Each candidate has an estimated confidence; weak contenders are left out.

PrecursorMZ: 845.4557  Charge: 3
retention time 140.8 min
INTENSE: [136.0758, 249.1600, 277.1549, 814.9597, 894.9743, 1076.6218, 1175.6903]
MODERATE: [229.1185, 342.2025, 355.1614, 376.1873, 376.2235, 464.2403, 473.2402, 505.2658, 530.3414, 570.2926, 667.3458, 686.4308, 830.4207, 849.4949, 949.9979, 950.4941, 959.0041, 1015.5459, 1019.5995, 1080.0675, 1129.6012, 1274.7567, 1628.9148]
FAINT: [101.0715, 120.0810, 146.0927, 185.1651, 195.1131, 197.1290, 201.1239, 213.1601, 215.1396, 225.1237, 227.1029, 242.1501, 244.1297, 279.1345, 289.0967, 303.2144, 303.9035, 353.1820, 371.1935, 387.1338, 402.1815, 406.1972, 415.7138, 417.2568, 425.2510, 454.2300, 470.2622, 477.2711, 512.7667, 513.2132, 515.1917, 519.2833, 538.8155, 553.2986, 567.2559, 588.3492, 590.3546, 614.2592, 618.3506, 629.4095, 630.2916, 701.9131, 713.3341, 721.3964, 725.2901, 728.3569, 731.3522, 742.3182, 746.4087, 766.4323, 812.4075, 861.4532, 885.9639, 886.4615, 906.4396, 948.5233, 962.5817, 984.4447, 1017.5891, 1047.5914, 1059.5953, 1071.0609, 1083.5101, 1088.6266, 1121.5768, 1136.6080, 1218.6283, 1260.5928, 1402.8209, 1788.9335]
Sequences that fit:
1. YLVEIQC[+57.0215]PEQVVGGIYGVLNRK (prob. 99%)
Mods: carbamidomethylation on C7; Molecular formula: C114H184N30O33S; Mass error: +3.5 ppm; Bonds covered: 19 of 21; Organism: Homo sapiens; Neutral mass: 2533.345 Da; Residues whose order the peaks leave open: Y1-L2, R21-K22
Ions assigned: a2+ 249.1600; b2+ 277.1549; y10+ 1076.6218; y11+ 1175.6903; Y immonium 136.0758; y15++ 814.9597; y16++ 894.9743; y17-NH3++ 950.4941; y7+ 849.4949; y19++ 1080.0675; y15+ 1628.9148; y18++ 1015.5459; internal-VE 229.1185; b4+ 505.2658; y20++ 1129.6012; y6+ 686.4308; internal-PEQ 355.1614; y17++ 959.0041; y12+ 1274.7567; y17-H2O++ 949.9979; y9+ 1019.5995; b3+ 376.2235; y4+ 530.3414; internal-LVE 342.2025; internal-QC[+57.0215]PE 515.1917; y13+ 1402.8209; internal-QC[+57.0215] 289.0967; y16-NH3++ 886.4615; internal-PEQV 454.2300; y19-H2O++ 1071.0609; internal-IQ 242.1501; y3+ 417.2568; b5+ 618.3506; internal-PEQVV 553.2986; b7+ 906.4396; internal-PE 227.1029; internal-EIQ-H2O 353.1820; internal-VE-CO 201.1239; y8+ 962.5817; y10++ 538.8155; y13++ 701.9131; Q immonium 101.0715; b6+ 746.4087; a4+ 477.2711; internal-C[+57.0215]PE 387.1338; y16-H2O++ 885.9639; y11++ 588.3492; internal-IQC[+57.0215] 402.1815; a5+ 590.3546; y16+ 1788.9335; b10+ 1260.5928; y7++ 425.2510; internal-LV-CO 185.1651; internal-LV 213.1601; y5+ 629.4095; y10-NH3+ 1059.5953; internal-EIQ 371.1935; y2+ 303.2144; y14++ 766.4323; internal-VEIQ 470.2622

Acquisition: Sample source (organism): Homo sapiens. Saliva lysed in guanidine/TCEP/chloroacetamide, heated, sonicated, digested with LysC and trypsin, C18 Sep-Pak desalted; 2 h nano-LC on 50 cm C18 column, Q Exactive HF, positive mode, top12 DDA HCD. Sample conditions: material: stimulated saliva; extract: LysC and trypsin digest; method: nano-LC C18 reversed phase, Q Exactive HF, top12 DDA HCD. Spectra were acquired by HCD fragmentation.